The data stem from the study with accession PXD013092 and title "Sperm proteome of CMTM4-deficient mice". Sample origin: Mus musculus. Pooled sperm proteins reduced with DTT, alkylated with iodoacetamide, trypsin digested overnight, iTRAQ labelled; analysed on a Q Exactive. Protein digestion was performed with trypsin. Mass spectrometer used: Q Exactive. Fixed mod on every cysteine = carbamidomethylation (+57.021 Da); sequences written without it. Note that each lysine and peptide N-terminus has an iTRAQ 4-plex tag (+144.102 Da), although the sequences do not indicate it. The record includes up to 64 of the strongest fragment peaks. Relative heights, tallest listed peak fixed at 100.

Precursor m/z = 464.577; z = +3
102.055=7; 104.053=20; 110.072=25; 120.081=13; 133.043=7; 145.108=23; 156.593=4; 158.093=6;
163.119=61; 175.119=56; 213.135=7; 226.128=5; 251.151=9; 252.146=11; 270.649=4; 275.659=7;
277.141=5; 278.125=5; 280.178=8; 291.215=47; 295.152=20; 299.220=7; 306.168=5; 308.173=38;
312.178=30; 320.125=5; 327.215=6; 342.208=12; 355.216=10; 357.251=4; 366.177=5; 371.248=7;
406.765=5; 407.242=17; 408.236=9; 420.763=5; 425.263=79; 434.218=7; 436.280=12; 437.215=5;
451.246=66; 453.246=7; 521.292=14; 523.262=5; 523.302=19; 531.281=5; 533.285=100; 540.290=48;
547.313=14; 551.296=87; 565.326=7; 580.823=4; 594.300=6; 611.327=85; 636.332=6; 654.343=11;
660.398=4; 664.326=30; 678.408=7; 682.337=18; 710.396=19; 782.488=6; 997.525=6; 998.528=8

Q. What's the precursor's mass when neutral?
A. Computed: 1390.709 Da. Method: (m/z − 1.00728) × 3.

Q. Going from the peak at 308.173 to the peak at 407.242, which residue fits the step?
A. The distance between the peaks is 99.069, which fits the residue mass of valine (V), 99.068.

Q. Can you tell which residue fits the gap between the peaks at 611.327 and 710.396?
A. Difference 99.069, in line with valine (V) (residue mass 99.068).

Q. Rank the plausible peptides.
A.
- YVGSMVADIHR (99%)

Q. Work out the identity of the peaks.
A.
m/z 104.053: immonium M
m/z 110.072: immonium H
m/z 145.108: whole tag
m/z 156.593: y2^2
m/z 158.093: y1-17
m/z 175.119: y1
m/z 213.135: y3^2
m/z 251.151: internal-IH
m/z 270.649: y4^2
m/z 280.178: a1
m/z 295.152: y2-17
m/z 306.168: y5^2
m/z 308.173: b1
m/z 312.178: y2
m/z 366.177: internal-DIH
m/z 407.242: b2
m/z 408.236: y3-17
m/z 425.263: y3
m/z 437.215: internal-ADIH
m/z 523.262: y4-17
m/z 523.302: a4
m/z 533.285: b4-18
m/z 540.290: y4
m/z 551.296: b4
m/z 594.300: y5-17
m/z 611.327: y5
m/z 654.343: a5
m/z 664.326: b5-18
m/z 682.337: b5
m/z 710.396: y6

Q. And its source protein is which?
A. Fructose-1,6-bisphosphatase 1 (Fbp1, Q9QXD6), residues 245 to 255.

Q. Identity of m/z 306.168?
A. m/z 306.168 is labelled y5^2, which refers to the last 5 residues (ADIHR), charge 2+.